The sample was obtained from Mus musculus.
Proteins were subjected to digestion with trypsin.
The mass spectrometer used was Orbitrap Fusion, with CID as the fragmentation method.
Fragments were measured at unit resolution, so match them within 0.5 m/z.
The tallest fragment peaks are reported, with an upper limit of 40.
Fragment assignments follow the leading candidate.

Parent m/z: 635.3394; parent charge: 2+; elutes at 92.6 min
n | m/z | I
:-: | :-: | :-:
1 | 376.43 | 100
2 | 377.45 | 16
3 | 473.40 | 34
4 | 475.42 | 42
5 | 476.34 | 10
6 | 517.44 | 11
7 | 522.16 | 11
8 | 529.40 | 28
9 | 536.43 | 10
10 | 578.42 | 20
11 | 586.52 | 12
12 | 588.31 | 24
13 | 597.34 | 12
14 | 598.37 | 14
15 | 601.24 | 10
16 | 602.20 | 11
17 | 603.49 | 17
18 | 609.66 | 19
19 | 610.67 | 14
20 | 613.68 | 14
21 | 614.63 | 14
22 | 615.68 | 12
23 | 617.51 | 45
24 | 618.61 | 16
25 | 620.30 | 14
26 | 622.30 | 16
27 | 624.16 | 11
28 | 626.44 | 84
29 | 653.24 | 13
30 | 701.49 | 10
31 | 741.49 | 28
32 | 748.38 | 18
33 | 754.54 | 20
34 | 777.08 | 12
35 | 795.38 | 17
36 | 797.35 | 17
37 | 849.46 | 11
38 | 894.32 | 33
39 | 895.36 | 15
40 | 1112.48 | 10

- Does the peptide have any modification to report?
  Yes, the peptide bears carbamidomethylation on C6 and a TMT 6/10/11-plex tag on K9.

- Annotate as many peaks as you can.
  * 376.43 = y1
* 377.45 = y1 isotope
* 475.42 = y2
* 476.34 = y2 isotope
* 522.16 = b5
* 588.31 = y3
* 626.44 = precursor-H2O^2
* 748.38 = y4
* 795.38 = b7
* 849.46 = y5
* 894.32 = b8
* 895.36 = b8 isotope

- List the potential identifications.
  #1 AYDATC(+57.02)LVK(+229.16) (confidence 99%)

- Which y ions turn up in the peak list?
  y1, y2, y3, y4 and y5.